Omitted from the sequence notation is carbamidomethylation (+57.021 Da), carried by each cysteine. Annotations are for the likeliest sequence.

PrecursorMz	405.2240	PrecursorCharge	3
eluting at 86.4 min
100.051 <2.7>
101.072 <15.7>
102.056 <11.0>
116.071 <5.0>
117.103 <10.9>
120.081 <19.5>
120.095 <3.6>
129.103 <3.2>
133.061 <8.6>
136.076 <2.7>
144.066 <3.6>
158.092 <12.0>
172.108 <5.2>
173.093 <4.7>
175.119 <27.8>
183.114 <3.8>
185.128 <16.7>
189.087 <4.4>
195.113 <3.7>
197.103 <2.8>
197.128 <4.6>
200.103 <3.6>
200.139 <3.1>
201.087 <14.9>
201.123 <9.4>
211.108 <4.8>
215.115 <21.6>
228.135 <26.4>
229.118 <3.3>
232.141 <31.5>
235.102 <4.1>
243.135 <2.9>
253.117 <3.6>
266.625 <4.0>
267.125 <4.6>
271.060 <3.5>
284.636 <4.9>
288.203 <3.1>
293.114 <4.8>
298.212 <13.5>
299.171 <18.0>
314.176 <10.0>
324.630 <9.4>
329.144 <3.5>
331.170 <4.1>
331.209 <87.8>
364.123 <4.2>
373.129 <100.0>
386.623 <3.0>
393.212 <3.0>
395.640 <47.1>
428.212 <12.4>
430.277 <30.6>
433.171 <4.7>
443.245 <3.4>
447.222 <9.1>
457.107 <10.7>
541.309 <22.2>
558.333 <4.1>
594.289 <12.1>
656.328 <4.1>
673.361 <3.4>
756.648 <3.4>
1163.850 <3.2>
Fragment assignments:
y1 +R: 175.119
y2 +G: 232.141
y3 +V: 331.209
y4 +V: 430.277
y5 +Q: 558.333
y6 +D: 673.361
b2 +VQ: 228.135
b3 +A: 299.171
b4 +E: 428.212
b6 +LD: 656.328
y1-NH3: 158.092
y2-NH3: 215.115
y3-NH3: 314.176
y5-NH3: 541.309
b2-NH3: 211.108
a2: 200.139
internal QA-CO: 172.108
internal AE-CO: 173.093
internal QA: 200.103
internal AE: 201.087
internal LD-CO: 201.123
internal LD: 229.118
internal EL: 243.135
internal QAE: 329.144
immonium Q: 101.072
immonium E: 102.056
Candidate sequences:
- VQAELDQVVGR: 0.99
Modified residues: none; Molecular formula: C51H88N16O18; Calculated mass: 1212.6463 Da; Matched intensity: 52%; Protein: Cytochrome P450 1B1 (CYP1B1, Q16678); Taxon: Homo sapiens

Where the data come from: The origin of the sample is Homo sapiens. Sample details: material: cultured cells; method: SILAC triplex (light, medium, heavy), Q Exactive HCD DDA; mixed cell types: embryonic stem cells, embryonic stem cell-derived MSC, bone marrow-derived MSC; extract: nuclear protein fraction; fraction: 1. Protease used: trypsin. The fragmentation method was HCD.